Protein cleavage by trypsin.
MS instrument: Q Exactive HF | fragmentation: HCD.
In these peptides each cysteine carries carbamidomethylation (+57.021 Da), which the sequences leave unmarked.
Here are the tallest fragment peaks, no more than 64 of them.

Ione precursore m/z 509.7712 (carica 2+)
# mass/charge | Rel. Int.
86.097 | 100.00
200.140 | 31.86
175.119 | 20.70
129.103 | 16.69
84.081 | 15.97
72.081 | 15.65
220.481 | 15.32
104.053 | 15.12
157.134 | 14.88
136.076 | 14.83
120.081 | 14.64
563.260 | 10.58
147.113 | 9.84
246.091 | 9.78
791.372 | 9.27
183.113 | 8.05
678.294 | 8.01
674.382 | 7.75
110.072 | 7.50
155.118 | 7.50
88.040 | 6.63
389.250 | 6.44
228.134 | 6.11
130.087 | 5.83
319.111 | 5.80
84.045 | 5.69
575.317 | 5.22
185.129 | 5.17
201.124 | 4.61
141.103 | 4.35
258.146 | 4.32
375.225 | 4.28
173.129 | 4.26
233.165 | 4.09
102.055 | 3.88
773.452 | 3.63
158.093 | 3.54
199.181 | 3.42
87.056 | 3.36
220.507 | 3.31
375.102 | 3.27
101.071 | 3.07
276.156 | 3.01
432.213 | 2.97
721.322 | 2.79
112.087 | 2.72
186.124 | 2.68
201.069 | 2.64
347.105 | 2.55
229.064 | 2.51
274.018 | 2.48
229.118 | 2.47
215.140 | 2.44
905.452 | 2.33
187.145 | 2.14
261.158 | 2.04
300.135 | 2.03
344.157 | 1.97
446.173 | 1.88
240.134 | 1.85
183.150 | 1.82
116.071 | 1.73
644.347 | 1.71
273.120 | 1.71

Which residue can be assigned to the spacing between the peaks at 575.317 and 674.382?
Gap: 99.065 | Match: valine (V) | Residue mass: 99.068

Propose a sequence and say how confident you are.
MNVVADITR - very strong

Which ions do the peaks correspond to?
72.081 immonium V
86.097 immonium L/I
87.056 immonium N
88.040 immonium D
104.053 immonium M
112.087 immonium R-NH3
158.093 y1-NH3+
175.119 y1+
229.064 b2-NH3+
246.091 b2+
389.250 y3+
575.317 y5+
674.382 y6+
773.452 y7+